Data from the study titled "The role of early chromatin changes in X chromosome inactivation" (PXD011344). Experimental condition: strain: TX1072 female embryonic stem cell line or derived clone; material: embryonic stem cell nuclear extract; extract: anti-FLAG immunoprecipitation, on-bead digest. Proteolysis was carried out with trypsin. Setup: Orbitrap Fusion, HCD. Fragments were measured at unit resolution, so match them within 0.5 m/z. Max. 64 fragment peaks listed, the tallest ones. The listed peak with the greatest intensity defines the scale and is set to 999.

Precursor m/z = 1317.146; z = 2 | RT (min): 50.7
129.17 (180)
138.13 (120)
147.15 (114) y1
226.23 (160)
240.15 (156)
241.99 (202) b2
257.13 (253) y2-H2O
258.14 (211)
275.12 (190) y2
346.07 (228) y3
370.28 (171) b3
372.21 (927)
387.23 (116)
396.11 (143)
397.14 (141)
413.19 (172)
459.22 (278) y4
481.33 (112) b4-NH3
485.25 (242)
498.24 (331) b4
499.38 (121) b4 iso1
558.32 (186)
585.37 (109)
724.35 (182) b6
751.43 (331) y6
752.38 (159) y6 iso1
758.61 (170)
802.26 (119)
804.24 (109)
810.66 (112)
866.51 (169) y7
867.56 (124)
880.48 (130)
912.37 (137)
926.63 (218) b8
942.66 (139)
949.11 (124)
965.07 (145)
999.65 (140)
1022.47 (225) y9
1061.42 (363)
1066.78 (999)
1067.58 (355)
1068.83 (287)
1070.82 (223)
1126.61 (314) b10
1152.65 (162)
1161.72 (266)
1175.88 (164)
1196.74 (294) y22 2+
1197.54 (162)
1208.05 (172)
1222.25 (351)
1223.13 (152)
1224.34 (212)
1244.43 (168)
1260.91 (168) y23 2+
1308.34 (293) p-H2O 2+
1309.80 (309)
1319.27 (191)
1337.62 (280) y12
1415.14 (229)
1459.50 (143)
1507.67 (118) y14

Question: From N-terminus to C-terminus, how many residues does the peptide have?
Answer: It has 24 residues.

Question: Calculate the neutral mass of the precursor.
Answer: Result 2632.277 Da; calc: (m/z − 1.00728) × 2.

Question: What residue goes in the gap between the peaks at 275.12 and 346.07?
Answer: Gap: 70.95 | Match: alanine (A) | Residue mass: 71.04

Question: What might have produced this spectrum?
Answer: LKQQPEMAEAGLGEEGVDYELAQK
Reliability: 99%

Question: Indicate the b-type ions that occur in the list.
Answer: b2, b3, b4, b6, b8 and b10.